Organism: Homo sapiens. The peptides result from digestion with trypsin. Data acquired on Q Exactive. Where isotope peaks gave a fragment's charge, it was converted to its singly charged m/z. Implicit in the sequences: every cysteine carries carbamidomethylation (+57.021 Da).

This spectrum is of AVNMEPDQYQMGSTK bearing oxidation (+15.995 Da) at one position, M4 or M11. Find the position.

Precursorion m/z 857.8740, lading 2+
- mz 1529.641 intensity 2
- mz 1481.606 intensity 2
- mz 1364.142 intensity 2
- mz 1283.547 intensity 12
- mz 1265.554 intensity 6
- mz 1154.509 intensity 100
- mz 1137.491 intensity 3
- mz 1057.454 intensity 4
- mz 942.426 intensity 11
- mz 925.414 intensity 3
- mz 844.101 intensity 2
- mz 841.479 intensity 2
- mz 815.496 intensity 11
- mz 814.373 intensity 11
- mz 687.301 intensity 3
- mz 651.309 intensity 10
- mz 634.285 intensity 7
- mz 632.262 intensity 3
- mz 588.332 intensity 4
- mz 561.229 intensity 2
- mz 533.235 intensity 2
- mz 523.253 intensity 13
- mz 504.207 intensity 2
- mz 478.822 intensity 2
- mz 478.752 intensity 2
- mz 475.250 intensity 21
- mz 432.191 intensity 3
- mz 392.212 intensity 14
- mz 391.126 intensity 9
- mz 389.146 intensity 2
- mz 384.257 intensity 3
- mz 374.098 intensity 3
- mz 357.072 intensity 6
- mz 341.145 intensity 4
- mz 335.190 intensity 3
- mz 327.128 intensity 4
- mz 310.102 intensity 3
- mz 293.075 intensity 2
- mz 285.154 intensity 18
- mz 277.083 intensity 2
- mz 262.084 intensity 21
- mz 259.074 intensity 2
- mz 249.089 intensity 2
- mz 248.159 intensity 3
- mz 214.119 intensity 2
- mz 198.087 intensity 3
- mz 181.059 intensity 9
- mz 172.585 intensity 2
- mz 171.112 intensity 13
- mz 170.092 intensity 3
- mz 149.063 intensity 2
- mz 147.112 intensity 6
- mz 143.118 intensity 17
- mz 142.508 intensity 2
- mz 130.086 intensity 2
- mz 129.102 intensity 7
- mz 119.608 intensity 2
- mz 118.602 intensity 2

For y5 at 523.253, y10 at 1154.509 and y11 at 1283.547, M4 gives a match and placement on M11 gives none. Localized to M4: AVNM[Oxidation]EPDQYQMGSTK.

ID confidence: 0.99
Fragment assignments:
| m/z | ion |
|---|---|
| 129.10 | y1-H2O |
| 130.09 | y1-NH3 |
| 143.12 | a2 |
| 147.11 | y1 |
| 171.11 | b2 |
| 214.12 | int VN |
| 248.16 | y2 |
| 249.09 | int M[Oxidation]E-CO |
| 259.07 | int M[Oxidation]E-H2O |
| 262.08 | int NM[Oxidation] |
| 277.08 | int M[Oxidation]E |
| 285.15 | b3 |
| 335.19 | y3 |
| 341.15 | int PDQ |
| 391.13 | int NM[Oxidation]E |
| 392.21 | y4 |
| 432.19 | b4 |
| 504.21 | int PDQY |
| 523.25 | y5 |
| 533.24 | a5 |
| 561.23 | b5 |
| 632.26 | int PDQYQ |
| 634.29 | y6-NH3 |
| 651.31 | y6 |
| 814.37 | y7 |
| 925.41 | y8-NH3 |
| 942.43 | y8 |
| 1057.45 | y9 |
| 1137.49 | y10-NH3 |
| 1154.51 | y10 |
| 1265.55 | y11-H2O |
| 1283.55 | y11 |